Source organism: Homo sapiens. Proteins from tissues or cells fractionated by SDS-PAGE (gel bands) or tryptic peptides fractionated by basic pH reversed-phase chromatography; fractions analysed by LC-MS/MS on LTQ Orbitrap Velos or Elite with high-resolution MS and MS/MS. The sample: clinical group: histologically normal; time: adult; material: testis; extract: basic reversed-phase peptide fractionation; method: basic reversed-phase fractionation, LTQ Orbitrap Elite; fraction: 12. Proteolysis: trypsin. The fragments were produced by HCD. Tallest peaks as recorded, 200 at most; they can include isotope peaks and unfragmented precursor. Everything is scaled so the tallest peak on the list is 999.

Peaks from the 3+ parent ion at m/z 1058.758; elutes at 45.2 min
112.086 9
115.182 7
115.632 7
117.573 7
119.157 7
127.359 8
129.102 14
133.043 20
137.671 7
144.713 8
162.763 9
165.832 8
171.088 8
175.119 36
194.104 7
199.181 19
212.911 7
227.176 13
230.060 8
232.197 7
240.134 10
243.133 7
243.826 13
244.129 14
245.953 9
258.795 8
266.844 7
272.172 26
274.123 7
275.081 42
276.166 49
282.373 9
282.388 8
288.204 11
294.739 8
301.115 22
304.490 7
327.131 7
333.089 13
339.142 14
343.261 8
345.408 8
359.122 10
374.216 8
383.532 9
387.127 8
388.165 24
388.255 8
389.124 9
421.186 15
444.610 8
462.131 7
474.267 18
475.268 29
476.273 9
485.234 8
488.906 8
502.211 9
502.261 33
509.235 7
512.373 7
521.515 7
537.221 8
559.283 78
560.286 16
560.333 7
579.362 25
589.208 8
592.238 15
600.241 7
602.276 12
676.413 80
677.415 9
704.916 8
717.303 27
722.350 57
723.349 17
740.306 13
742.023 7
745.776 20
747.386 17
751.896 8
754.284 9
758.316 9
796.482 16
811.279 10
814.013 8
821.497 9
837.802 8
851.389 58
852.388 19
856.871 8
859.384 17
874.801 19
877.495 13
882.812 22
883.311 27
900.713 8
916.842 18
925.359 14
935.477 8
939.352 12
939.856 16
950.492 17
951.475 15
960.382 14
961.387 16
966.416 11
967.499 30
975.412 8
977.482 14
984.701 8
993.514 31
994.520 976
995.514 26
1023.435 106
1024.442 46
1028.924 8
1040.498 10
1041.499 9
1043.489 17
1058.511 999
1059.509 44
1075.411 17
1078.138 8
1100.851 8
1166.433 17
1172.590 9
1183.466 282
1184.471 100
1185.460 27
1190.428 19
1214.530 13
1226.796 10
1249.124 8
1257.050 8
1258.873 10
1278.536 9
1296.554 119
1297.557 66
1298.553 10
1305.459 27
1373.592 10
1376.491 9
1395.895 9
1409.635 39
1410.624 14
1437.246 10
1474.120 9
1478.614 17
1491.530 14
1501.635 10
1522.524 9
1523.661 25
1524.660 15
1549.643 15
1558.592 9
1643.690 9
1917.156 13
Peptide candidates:
1. KDKDDDGGEDDDANC(cam)NLIC(cam)GDEYGPETR via the M+1 peak, probable
Backbone bonds with an ion: 21 of 27 | From protein: ATP-dependent RNA helicase A (DHX9, Q08211) | Neutral mass: 3173.252 Da (M+1 peak) | Residues the ladder does not order: K1-D2, K3-D5, G7-E9, P25-E26
Assigned peaks:
- 1183.466: y10
- 1296.554: y11
- 1023.435: y9
- 1184.471: y10 13C
- 559.283: y5
- 1297.557: y11 13C
- 851.389: y7
- 722.350: y6
- 276.166: y2
- 1024.442: y9 13C
- 1409.635: y12
- 175.119: y1
- 502.261: y4
- 883.311: b16²⁺ 13C
- 1305.459: b12
- 717.303: b6
- 1523.661: y13
- 388.165: int. C(cam)NL
- 301.115: int. DAN
- 882.812: b16²⁺
- 133.043: immonium C(cam)
- 745.776: b14²⁺
- 1190.428: b11
- 852.388: y7 13C
- 1075.411: b10
- 1166.433: y10-NH3
- 723.349: y6 13C
- 961.387: b9 13C
- 560.286: y5 13C
- 939.856: b17²⁺ 13C
- 592.238: y10²⁺
- 1524.660: y13 13C
- 244.129: b2
- 960.382: b9
- 939.352: b17²⁺
- 602.276: b5
- 966.416: y8
- 359.122: int. DGGE
- 1298.553: y11 13C2
- 1278.536: y11-H2O
- 389.124: int. NC(cam)N
- 1376.491: b13
- 112.086: immonium R-NH3
- 485.234: y4-NH3
- 194.104: y3-H2O²⁺
- 462.131: int. C(cam)GDE